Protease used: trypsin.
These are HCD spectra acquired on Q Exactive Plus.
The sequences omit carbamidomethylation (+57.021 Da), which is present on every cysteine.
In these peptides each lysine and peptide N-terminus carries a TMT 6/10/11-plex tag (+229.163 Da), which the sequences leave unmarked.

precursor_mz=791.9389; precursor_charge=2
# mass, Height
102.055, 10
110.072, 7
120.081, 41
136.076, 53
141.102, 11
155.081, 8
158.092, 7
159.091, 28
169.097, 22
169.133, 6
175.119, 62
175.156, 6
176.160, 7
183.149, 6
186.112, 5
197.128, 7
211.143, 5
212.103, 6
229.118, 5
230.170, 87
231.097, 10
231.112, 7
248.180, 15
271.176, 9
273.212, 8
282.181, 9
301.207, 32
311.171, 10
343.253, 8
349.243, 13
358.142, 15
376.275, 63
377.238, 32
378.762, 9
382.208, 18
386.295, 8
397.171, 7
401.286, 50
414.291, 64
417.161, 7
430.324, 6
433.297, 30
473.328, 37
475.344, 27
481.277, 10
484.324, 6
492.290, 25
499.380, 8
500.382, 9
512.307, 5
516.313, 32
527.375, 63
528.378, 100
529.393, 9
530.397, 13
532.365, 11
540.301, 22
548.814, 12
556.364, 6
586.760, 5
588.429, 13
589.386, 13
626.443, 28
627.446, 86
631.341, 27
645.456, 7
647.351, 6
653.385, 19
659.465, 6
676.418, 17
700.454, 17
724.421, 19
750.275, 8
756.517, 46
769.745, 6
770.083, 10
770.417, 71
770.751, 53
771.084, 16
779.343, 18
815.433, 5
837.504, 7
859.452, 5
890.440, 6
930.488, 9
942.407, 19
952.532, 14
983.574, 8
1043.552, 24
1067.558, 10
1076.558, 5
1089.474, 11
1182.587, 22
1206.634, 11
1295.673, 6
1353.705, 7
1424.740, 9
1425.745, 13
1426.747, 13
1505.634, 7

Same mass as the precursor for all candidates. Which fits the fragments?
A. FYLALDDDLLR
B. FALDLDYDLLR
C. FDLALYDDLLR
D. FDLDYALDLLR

A, peptide FYLALDDDLLR.

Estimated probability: 99%
Interpreted peaks: 230.170 (intact tag), 175.119 (y1), 136.076 (immonium Y), 401.286 (y3), 120.081 (immonium F), 377.238 (b1), 516.313 (y4), 631.341 (y5), 1182.587 (b8), 540.301 (b2), 653.385 (b3), 724.421 (b4), 952.532 (b6), 349.243 (a1), 1206.634 (y10), 1067.558 (b7), 271.176 (y2-NH3), 930.488 (y8), 837.504 (b5), 158.092 (y1-NH3), 1295.673 (b9), 859.452 (y7), 512.307 (a2)
Probable second peptide in the scan: TDMSDYFTEADIPALVK/3 at m/z 792.08, with 376.275 (y1), 475.344 (y2), 588.429 (y3), 659.465 (y4), 756.517 (y5), 779.343 (b5), 942.407 (b6), 1089.474 (b7), 1505.634 (b11)